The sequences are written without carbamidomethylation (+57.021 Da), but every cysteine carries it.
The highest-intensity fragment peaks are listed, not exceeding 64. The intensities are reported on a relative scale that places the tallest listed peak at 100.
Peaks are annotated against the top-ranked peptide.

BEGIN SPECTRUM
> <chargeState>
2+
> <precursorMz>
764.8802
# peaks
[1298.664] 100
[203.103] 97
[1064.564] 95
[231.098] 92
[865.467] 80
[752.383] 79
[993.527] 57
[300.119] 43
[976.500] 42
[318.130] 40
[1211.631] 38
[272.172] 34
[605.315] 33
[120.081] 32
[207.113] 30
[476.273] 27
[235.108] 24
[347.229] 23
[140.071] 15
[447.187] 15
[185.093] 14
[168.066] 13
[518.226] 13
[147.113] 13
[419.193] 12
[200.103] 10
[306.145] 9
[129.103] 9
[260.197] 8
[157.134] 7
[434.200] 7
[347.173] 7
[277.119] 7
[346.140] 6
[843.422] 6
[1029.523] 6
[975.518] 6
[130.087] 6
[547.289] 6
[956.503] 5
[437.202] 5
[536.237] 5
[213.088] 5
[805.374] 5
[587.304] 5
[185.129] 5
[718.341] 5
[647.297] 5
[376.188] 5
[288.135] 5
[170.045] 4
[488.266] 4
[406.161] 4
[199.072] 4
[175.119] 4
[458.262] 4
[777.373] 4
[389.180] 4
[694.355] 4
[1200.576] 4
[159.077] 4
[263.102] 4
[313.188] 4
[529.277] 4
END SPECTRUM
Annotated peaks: 147.113 [y1 +K]; 260.197 [y2 +L]; 347.229 [y3 +S]; 476.273 [y4 +E]; 605.315 [y5 +E]; 752.383 [y6 +F]; 865.467 [y7 +L]; 993.527 [y8 +Q]; 1064.564 [y9 +A]; 1211.631 [y10 +F]; 1298.664 [y11 +S]; 231.098 [b2 +TE]; 318.130 [b3 +S]; 536.237 [b5 +FA]; 777.373 [b7 +QL]; 129.103 [y1-H2O]; 130.087 [y1-NH3]; 458.262 [y4-H2O]; 587.304 [y5-H2O]; 975.518 [y8-H2O]; 976.500 [y8-NH3]; 488.266 [y8-H2O++]; 213.088 [b2-H2O]; 300.119 [b3-H2O]; 447.187 [b4-H2O]; 518.226 [b5-H2O]; 203.103 [a2]; 200.103 [internal-AQ]; 207.113 [internal-SF-CO]; 235.108 [internal-SF]; 277.119 [internal-FE]; 288.135 [internal-SFA-H2O]; 306.145 [internal-SFA]; 313.188 [internal-AQL]; 347.173 [internal-FAQ]; 406.161 [internal-FEE]; 120.081 [immonium F]
Peptide call: TESFAQLFEESLK
Posterior probability: 0.99
Monoisotopic mass: 1527.7457 Da | Mass error: +0.1 ppm | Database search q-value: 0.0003 | Source protein: 30S ribosomal protein S1 (rpsA, A0A144M1H7) | Protein positions: 2-14 | Precursor neutral mass: 1527.746 Da | Residues the ladder does not order: T1-E2

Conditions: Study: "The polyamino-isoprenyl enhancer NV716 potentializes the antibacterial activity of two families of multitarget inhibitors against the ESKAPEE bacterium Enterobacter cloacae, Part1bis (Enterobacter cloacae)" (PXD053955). In terms of species, the sample is from Enterobacter cloacae. The sample: strain: ATCC 23355; material: cell lysate; extract: streptavidin enrichment of click-labelled proteins. The digest was prepared with trypsin. MS instrument: Q Exactive Plus. Processing: isotope clusters collapsed and converted to charge 1; other peaks left as measured.